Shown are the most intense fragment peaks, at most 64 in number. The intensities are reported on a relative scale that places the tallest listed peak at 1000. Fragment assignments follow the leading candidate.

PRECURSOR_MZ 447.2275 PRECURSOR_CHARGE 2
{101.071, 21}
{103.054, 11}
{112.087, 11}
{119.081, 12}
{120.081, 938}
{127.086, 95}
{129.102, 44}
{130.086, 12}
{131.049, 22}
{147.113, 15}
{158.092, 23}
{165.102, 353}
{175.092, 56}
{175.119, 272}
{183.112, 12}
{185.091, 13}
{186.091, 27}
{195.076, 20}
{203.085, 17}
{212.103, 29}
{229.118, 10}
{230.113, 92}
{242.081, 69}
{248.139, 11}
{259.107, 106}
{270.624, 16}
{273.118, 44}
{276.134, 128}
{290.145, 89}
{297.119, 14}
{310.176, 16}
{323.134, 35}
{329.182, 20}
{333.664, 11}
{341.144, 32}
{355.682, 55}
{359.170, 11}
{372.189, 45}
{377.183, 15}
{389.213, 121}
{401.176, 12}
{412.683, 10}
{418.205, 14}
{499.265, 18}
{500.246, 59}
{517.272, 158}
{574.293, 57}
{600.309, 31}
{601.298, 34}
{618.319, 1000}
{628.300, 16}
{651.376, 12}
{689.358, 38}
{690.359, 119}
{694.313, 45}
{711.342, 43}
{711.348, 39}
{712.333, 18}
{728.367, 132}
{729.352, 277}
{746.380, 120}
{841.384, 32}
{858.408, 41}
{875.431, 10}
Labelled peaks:
175.119  y1 +R
290.145  y2 +D
389.213  y3 +V
517.272  y4 +Q
618.319  y5 +T
746.380  y6 +Q
276.134  b2 +FQ
377.183  b3 +T
158.092  y1-NH3
273.118  y2-NH3
372.189  y3-NH3
499.265  y4-H2O
500.246  y4-NH3
600.309  y5-H2O
601.298  y5-NH3
728.367  y6-H2O
729.352  y6-NH3
259.107  b2-NH3
359.170  b3-H2O
248.139  a2
212.103  internal QT-H2O
230.113  internal QT
329.182  internal TQV
101.071  Imm-Q
112.087  Imm-R-NH3
120.081  Imm-F
Candidates:
#1 FQTQVDR (confidence 0.99)
PTMs: none
Elemental formula: C38H60N12O13
Theoretical neutral mass: 892.4403 Da
Mass error: +0.2 ppm
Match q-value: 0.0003
Neutral mass: 892.440 Da
Order not fixed by the main ion series: none

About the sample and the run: Sample conditions: material: cells. Enzymatic digestion was performed using trypsin. The experiment used Orbitrap Fusion Lumos as its mass spectrometer.